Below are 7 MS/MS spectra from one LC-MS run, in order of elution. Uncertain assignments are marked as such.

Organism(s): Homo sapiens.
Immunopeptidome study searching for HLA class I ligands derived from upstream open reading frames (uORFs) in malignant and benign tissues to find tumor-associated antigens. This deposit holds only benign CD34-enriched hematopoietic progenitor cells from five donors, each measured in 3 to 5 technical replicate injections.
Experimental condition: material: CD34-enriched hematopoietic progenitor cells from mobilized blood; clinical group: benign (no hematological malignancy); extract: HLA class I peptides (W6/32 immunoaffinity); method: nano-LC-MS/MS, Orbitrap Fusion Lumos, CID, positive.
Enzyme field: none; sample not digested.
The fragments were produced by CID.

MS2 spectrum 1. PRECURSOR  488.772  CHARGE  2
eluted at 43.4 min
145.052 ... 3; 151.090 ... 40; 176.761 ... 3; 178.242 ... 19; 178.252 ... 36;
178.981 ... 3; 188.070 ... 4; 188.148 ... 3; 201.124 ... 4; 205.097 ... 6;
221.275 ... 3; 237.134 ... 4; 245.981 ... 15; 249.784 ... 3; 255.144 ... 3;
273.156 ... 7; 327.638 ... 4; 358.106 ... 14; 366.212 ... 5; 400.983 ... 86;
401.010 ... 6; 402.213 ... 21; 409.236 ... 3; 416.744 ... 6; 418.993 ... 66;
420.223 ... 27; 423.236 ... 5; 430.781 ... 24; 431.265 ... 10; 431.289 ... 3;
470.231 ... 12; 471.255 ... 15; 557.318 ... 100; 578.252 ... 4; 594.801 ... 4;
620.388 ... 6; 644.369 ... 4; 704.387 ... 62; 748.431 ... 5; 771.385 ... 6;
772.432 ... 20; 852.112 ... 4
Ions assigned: [(205.097, "y1"), (557.318, "y4"), (704.387, "y5"), (416.744, "y6++"), (273.156, "b3"), (420.223, "b4"), (255.144, "b3-H2O"), (402.213, "b4-H2O")]
Best match: GSKFPVRW, 0.99

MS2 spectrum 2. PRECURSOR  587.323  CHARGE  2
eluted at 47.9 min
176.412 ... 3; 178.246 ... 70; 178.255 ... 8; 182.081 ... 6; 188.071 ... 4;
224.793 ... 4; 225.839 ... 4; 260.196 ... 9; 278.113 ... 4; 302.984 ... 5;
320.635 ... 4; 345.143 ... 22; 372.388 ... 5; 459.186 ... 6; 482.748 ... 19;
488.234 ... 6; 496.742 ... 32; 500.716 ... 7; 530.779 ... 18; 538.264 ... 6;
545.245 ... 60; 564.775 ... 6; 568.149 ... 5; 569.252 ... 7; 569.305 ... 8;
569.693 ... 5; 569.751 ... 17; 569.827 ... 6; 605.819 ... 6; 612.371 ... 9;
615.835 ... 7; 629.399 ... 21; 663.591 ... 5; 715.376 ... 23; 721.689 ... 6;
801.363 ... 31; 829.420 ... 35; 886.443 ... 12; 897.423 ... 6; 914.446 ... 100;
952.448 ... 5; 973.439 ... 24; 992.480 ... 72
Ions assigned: [(260.196, "y2"), (629.399, "y5"), (545.245, "b4"), (801.363, "b6"), (914.446, "b7"), (612.371, "y5-NH3"), (897.423, "b7-NH3")]
Best match: RSWDQQIKL, 0.90
Further peaks fit a co-eluting peptide: VTEKAWNYY/2 at m/z 587.28, with y1 182.081, y2 345.143, y3 459.186, b6 715.376, b7 829.420, y7 973.439, b8 992.480

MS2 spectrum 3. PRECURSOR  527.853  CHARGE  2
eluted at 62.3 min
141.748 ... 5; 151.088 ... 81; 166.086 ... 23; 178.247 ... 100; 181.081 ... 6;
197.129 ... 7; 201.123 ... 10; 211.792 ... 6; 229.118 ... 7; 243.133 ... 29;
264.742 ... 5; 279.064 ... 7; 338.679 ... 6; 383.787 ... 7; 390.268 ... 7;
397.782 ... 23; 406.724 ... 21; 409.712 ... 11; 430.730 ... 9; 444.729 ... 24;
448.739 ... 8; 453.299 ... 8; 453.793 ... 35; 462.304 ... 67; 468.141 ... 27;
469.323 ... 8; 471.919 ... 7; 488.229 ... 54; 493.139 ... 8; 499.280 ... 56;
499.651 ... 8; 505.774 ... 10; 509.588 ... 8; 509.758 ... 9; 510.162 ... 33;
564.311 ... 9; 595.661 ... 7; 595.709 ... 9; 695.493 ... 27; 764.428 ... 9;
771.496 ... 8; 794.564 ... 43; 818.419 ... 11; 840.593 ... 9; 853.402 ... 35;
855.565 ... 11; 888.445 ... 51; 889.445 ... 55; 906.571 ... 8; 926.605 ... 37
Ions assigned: [(855.565, "y7"), (926.605, "y8"), (469.323, "b4"), (695.493, "b6"), (794.564, "b7"), (397.782, "b7++"), (462.304, "b8++"), (243.133, "y2-H2O"), (906.571, "b8-NH3"), (453.299, "b8-H2O++"), (453.793, "b8-NH3++")]
Best match: KALRLLVEL, 0.99

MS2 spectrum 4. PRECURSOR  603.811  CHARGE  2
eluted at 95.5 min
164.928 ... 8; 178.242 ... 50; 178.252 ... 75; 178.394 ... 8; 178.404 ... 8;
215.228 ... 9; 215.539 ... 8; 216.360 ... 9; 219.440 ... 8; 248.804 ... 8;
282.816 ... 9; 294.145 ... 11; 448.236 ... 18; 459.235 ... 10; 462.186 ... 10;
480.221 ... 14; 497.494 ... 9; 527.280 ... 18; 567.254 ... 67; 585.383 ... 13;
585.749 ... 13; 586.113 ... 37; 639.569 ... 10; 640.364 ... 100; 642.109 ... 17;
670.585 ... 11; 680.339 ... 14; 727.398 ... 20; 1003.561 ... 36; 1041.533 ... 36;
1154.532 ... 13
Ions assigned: [(294.145, "y2"), (480.221, "y3"), (567.254, "y4"), (680.339, "y5"), (527.280, "b5"), (640.364, "b6"), (727.398, "b7"), (1041.533, "b9")]
Best match: QVAEVLSWQF, 0.99

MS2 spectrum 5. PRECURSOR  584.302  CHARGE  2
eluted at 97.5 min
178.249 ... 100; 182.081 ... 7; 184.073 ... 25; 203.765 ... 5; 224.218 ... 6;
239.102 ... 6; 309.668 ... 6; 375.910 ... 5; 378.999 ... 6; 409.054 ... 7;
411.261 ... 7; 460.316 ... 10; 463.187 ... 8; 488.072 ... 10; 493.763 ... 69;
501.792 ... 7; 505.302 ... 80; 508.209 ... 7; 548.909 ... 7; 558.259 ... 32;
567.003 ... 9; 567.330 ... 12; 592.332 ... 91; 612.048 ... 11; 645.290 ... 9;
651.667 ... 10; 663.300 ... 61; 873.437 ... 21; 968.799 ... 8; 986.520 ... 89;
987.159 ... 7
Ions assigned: [(182.081, "y1"), (505.302, "y4"), (592.332, "y5"), (463.187, "b4"), (663.300, "b6"), (873.437, "b8"), (986.520, "b9"), (558.259, "b5-H2O"), (645.290, "b6-H2O"), (411.261, "internal LLSP")]
Best match: M[+15.9949]SDLLSPLLY, 0.60 or M[+15.9949]SDLLSPILY, 0.35
The sequence fits with Ile and with Leu.

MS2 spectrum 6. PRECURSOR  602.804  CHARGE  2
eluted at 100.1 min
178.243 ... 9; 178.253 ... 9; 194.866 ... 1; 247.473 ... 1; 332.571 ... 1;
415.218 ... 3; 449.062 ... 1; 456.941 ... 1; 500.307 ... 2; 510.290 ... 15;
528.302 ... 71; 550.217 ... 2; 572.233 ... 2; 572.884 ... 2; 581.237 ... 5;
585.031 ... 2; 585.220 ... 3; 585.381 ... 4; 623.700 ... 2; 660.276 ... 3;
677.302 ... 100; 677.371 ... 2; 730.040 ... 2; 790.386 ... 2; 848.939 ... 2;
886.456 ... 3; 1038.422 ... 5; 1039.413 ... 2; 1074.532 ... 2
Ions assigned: [(677.302, "y5"), (790.386, "y6"), (415.218, "b4"), (528.302, "b5"), (660.276, "y5-NH3"), (510.290, "b5-H2O"), (500.307, "a5")]
Best match: ATIEIPNFNW, 0.90

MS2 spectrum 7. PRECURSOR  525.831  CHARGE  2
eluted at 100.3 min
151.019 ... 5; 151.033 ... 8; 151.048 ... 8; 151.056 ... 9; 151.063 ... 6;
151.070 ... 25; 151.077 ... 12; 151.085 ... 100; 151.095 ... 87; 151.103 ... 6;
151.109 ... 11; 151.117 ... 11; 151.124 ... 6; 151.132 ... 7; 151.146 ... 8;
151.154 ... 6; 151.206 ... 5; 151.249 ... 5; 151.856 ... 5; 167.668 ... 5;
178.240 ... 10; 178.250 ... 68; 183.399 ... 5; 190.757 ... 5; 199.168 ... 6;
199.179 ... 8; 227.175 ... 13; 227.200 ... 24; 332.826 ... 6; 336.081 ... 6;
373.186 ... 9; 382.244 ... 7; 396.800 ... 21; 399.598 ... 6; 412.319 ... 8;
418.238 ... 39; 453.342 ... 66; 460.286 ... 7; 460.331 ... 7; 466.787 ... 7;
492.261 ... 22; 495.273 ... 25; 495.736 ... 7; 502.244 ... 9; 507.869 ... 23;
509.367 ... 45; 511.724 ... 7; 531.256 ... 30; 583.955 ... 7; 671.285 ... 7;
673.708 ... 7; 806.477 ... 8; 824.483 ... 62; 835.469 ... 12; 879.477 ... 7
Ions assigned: [(382.244, "y3"), (824.483, "y7"), (227.175, "b2"), (806.477, "b7"), (460.286, "b8++"), (199.179, "a2")]
Best match: LLSEILHLL, 0.45 or IIILESHII, 0.15
More than one peptide fits the precursor and some of the fragments.